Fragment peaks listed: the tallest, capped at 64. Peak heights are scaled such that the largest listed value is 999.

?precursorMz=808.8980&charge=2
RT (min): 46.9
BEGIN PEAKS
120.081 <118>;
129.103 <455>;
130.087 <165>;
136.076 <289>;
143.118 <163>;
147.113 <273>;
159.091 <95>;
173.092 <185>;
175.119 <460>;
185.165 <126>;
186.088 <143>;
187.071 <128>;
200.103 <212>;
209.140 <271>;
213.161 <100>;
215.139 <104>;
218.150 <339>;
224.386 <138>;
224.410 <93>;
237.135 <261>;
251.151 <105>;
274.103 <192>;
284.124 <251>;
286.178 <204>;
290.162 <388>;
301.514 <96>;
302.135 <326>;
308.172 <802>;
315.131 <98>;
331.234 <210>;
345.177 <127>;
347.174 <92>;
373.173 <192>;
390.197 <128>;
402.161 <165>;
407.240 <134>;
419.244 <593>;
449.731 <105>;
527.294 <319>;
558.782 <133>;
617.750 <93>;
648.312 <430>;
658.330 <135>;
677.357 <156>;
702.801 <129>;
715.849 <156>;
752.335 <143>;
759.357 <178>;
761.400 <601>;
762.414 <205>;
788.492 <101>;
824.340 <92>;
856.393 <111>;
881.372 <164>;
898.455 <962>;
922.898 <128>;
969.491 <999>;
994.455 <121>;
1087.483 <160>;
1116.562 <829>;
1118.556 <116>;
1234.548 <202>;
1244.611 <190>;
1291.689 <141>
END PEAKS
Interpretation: VSDAQFAHLNDMLR
Assignment confidence: confident, 99%
Chemical formula: C69H109N21O22S
Theoretical neutral mass: 1615.7777 Da
Precursor error: +2.3 ppm
Matched intensity: 51%
Observed mass: 1615.781 Da
Order not shown by the fragments: F6-A7, N10-D11, M12-L13
What each peak is: imm F = 120.081, y1 = 175.119, DA internal = 187.071, AQ internal = 200.103, HL internal = 251.151, SDA internal = 274.103, b3-H2O = 284.124, b3 = 302.135, DAQ internal = 315.131, a4 = 345.177, AQF internal = 347.174, b4 = 373.173, SDAQ internal = 402.161, y3 = 419.244, y7 2+ = 449.731, y9 2+ = 558.782, y5 = 648.312, y11 2+ = 658.330, y12 2+ = 715.849, y13 2+ = 759.357, y6 = 761.400, b8 = 856.393, y7 = 898.455, b9 = 969.491, y9 = 1116.562, y10 = 1244.611
Probably co-isolated: AVHVEDDDLHGTDVMGTSLVLAK, 3+, precursor 808.07. Ions: y1 = 147.113, y2 = 218.150, b3 = 308.172, y3 = 331.234, b4 = 407.240, y8 = 788.492, y13 = 1291.689

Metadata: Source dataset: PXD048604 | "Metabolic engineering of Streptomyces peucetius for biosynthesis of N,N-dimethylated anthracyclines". Taxonomy: Streptomyces peucetius subsp. caesius. The protein sample was treated with trypsin for digestion. Spectra from Q Exactive HF, fragmentation method HCD.